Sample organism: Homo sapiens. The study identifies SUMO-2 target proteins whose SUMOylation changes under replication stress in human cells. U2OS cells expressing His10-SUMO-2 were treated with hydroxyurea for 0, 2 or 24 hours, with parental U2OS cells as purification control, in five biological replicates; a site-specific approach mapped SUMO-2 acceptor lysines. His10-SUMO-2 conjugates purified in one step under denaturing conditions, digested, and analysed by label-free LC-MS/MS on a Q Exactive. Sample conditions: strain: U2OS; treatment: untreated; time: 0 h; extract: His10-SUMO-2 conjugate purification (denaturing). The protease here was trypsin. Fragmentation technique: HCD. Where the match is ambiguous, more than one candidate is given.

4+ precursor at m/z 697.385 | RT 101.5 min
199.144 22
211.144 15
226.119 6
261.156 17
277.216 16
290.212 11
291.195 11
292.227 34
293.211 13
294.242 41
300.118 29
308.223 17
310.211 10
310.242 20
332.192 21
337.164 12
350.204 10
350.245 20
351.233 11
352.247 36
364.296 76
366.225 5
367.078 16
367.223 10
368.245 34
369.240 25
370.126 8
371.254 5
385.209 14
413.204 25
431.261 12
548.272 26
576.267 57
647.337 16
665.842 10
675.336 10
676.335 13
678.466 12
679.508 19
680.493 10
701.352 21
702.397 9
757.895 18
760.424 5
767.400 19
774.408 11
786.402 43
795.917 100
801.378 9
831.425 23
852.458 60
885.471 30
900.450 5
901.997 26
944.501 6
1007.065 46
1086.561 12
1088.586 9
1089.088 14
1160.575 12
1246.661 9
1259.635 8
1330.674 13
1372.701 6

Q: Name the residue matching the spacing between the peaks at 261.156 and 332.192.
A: The observed gap, 71.036, agrees with the residue mass of alanine (A), 71.037.

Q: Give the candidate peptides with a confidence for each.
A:
1. VVPSDLYPLVLGFLRDNQLSEVANK	0.99

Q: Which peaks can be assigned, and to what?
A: b2 (199.144), y2 (261.156), internal PSD (300.118), internal PLV (310.211), y3 (332.192), internal PSDL (413.204), y4 (431.261), internal PSDLY (576.267), y6 (647.337), y7 (760.424), y13 2+ (767.400), b7 (774.408), y14 2+ (795.917), y15 2+ (852.458), y16 2+ (901.997), y18 2+ (1007.065), y19 2+ (1088.586), y19 2+ 13C (1089.088)
Probably co-isolated: TQTPFTPENLFLAMLSVVHC(cam)NSRK (4+, m/z 698.36): b6 (676.335), y6 (801.378), y7 (900.450), y11 (1330.674)